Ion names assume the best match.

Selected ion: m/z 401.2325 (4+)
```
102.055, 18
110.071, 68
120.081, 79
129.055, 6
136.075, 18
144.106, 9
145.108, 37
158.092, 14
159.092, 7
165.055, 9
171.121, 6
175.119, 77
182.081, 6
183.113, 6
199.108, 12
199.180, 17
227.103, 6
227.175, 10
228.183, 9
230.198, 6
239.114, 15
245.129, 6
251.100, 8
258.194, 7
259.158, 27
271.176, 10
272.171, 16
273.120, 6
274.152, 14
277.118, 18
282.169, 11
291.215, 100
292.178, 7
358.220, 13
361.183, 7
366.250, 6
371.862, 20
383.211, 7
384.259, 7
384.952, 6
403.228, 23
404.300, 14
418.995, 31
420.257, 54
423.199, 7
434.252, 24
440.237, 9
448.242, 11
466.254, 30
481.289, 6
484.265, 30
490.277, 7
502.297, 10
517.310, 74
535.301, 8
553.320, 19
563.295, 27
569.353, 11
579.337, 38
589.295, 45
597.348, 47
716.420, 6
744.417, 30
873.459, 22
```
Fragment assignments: y1 +K[iTRAQ4plex] at 291.215; y2 +E at 420.257; y3 +P at 517.310; y3^2 at 259.158; b1 +[iTRAQ4plex]-H at 282.169; b3 +TT at 484.265; b4 +I at 597.348; b5 +F at 744.417; b6 +E at 873.459; y2-17 at 403.228; b3-18 at 466.254; b4-18 at 579.337; a4 at 569.353; a5 at 716.420; internal PE-28 at 199.108; internal PE at 227.103; internal FE at 277.118; imm E at 102.055; imm H at 110.071; imm F at 120.081; intact tag at 145.108
Sequence: [iTRAQ4plex]-HTTIFEVLPEK[iTRAQ4plex], high, 99%
Modified residues: an iTRAQ 4-plex tag on the N-terminus and an iTRAQ 4-plex tag on K11; Molecular formula: C69[13C]6H120N16[15N]2O20; Calculated mass: 1600.9068 Da; Precursor error: -3.7 ppm; Measured neutral mass: 1600.901 Da

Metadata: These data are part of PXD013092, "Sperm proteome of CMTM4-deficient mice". Sample: Mus musculus. Experimental condition: material: sperm; itraq mix: Cmtm4 knockout and wild type. The proteins underwent trypsin digestion. The experiment used Q Exactive as its mass spectrometer.